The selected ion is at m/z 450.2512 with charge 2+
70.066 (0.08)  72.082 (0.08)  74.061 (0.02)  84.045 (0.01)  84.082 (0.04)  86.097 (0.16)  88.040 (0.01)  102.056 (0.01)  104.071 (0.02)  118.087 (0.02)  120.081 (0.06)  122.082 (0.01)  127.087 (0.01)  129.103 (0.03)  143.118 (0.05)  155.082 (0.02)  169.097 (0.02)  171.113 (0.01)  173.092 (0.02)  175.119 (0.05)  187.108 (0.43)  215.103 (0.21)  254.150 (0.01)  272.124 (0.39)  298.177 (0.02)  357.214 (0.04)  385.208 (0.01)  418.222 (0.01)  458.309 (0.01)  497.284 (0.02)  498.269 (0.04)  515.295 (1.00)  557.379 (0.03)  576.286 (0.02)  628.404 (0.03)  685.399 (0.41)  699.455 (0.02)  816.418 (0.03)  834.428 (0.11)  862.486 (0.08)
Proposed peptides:
1. DVGLPGVSR (prob. 90%)
Modified residues: none | Cleavages seen: 4 of 8 | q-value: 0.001 | Protein: Nucleolar protein 14 (NOP14, P78316) | Protein's organism: Homo sapiens
What each peak is: y5 (515.295), a2 (187.108), y7 (685.399), b3 (272.124), b2 (215.103), imm L/I (86.097), imm V (72.082), imm P (70.066), int. GL-CO (143.118), y1 (175.119), y5-NH3 (498.269), a4 (357.214), int. PG (155.082), y5-H2O (497.284), b4 (385.208), int. PG-CO (127.087), a1 (88.040), int. PGV (254.150), int. GL (171.113)

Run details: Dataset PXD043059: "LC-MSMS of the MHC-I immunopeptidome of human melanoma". The sample analysed here came from Homo sapiens. Recorded for this sample: extract: MHC class I immunoprecipitated peptides. The samples were not digested with a protease. The instrument in this experiment was orbitrap.